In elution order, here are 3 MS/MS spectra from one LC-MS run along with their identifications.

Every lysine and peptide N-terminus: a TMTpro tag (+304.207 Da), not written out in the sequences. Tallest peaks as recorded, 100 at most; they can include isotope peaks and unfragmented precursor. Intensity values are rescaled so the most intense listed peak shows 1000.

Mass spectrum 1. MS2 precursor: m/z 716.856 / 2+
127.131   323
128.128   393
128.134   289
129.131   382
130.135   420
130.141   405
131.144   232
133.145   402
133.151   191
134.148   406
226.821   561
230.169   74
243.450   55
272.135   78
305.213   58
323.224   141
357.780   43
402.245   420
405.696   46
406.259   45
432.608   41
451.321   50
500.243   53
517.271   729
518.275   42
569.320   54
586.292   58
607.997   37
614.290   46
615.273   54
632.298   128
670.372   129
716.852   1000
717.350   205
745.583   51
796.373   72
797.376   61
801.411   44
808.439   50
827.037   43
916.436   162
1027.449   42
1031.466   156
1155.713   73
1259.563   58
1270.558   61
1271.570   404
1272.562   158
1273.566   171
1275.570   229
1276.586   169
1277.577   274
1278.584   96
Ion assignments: 402.245 y3, 517.271 y4, 632.298 y5, 1027.449 y8, 406.259 b1, 569.320 b2, 670.372 b3, 801.411 b4, 916.436 b5, 1031.466 b6, 272.135 y2-NH3, 500.243 y4-NH3, 614.290 y5-H2O, 615.273 y5-NH3, 716.852 precursor²⁺, 305.213 intact tag, 127.131 reporter ion, 128.128 reporter ion, 128.134 reporter ion, 129.131 reporter ion, 130.135 reporter ion, 130.141 reporter ion, 131.144 reporter ion, 133.145 reporter ion, 133.151 reporter ion, 134.148 reporter ion, 518.275 y4 13C, 717.350 precursor²⁺ 13C
Rank 1: TYTMN(+0.98)DLNR
Reliability: confident, 99%

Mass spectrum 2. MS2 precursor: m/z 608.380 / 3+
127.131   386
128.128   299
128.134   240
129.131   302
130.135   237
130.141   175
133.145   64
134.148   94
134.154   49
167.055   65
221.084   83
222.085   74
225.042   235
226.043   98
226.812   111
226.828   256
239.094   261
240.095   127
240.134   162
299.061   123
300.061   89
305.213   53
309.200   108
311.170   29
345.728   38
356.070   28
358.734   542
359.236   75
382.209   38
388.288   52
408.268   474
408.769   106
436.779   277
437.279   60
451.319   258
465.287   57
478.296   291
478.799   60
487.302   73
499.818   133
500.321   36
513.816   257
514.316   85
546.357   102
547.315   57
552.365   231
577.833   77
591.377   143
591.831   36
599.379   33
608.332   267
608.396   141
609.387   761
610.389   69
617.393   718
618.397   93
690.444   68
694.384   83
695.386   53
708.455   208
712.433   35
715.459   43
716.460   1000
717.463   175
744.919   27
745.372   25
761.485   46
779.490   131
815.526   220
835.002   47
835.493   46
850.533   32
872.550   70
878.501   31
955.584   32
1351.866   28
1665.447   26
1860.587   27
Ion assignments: 451.319 y1, 552.365 y2, 708.455 y4, 779.490 y5, 850.533 y6, 546.357 b3, 617.393 b4, 716.460 b5, 815.526 b6, 872.550 b7, 591.377 y3-H2O, 690.444 y4-H2O, 345.728 y4-H2O²⁺, 761.485 y5-H2O, 599.379 b4-H2O, 955.584 b8-H2O, 305.213 intact tag, 127.131 reporter ion, 128.128 reporter ion, 128.134 reporter ion, 129.131 reporter ion, 130.135 reporter ion, 130.141 reporter ion, 133.145 reporter ion, 134.148 reporter ion, 134.154 reporter ion, 618.397 b4 13C, 717.463 b5 13C
Rank 1: VAAAVVGTAAVGTK
Reliability: confident, 99%

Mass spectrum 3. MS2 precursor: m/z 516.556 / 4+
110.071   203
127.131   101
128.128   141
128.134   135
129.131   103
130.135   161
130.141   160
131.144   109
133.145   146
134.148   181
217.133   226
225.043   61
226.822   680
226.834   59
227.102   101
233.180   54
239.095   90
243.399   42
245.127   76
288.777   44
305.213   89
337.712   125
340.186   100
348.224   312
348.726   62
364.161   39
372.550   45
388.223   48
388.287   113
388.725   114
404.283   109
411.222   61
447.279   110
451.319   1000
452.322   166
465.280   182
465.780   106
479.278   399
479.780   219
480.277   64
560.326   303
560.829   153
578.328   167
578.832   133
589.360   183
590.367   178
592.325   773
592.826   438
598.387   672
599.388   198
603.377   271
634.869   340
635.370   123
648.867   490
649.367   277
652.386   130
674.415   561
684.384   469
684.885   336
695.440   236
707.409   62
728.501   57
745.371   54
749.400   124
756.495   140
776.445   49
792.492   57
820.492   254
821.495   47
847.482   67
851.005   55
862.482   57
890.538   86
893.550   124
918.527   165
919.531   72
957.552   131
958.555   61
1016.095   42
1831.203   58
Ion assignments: 451.319 y1, 598.387 y2, 695.440 y3, 348.224 y3²⁺, 404.283 b1, 707.409 b4, 820.492 b5, 957.552 b6, 479.278 b6²⁺, 592.325 b8²⁺, 648.867 b9²⁺, 684.384 b10²⁺, 756.495 b5-CH4SO, 893.550 b6-CH4SO, 792.492 a5, 217.133 internal PF-CO, 227.102 internal PE, 245.127 internal PF, 340.186 internal PEI, 364.161 internal HPE, 411.222 internal PEIA, 110.071 Imm-H, 305.213 intact tag, 127.131 reporter ion, 128.128 reporter ion, 128.134 reporter ion, 129.131 reporter ion, 130.135 reporter ion, 130.141 reporter ion, 131.144 reporter ion, 133.145 reporter ion, 134.148 reporter ion, 348.726 y3²⁺ 13C, 452.322 y1 13C, 479.780 b6²⁺ 13C, 480.277 b6²⁺ 13C2, 592.826 b8²⁺ 13C, 599.388 y2 13C, 649.367 b9²⁺ 13C, 684.885 b10²⁺ 13C, 821.495 b5 13C, 958.555 b6 13C
Rank 1: VVM(+15.99)GLHPEIAPFK via the M+1 peak
Reliability: confident, 99%

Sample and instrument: The peptides come from proteins digested with trypsin. Spectra were acquired on Orbitrap Fusion Lumos.